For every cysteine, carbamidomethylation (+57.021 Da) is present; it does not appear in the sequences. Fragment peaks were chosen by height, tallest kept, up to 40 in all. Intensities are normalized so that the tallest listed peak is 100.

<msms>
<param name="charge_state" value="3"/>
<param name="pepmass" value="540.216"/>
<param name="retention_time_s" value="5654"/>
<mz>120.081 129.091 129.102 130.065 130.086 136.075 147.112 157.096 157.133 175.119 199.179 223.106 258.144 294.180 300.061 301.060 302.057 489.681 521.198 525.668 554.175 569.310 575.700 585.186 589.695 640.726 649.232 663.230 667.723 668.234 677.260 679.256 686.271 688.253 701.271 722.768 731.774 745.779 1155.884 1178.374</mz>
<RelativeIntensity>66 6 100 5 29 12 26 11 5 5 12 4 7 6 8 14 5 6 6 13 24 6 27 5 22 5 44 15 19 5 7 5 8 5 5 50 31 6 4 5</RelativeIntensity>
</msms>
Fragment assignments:
147.112	y1 +K
294.180	y2 +F
569.310	y5 +GAF
688.253	y11++
731.774	y12++ +S
157.096	b2 +GV
1178.374	b11
130.086	y1-NH3
679.256	y11-H2O++
722.768	y12-H2O++
129.102	a2
120.081	Imm-F
136.075	Imm-Y
Peptide: GVSYCAVCDGAFFK plus a calcium ion in place of two protons (+37.947 Da), site not determined
Reliability: weak

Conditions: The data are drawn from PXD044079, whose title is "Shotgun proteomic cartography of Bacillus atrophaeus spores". Organism(s): Bacillus atrophaeus ATCC 9372. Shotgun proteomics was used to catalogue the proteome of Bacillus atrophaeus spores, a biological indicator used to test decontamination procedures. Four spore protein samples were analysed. Recorded for this sample: strain: ATCC 9372; material: spores; extract: SDS-PAGE single band, trypsin digest. The digest was prepared with trypsin. Spectra were acquired on Q Exactive HF.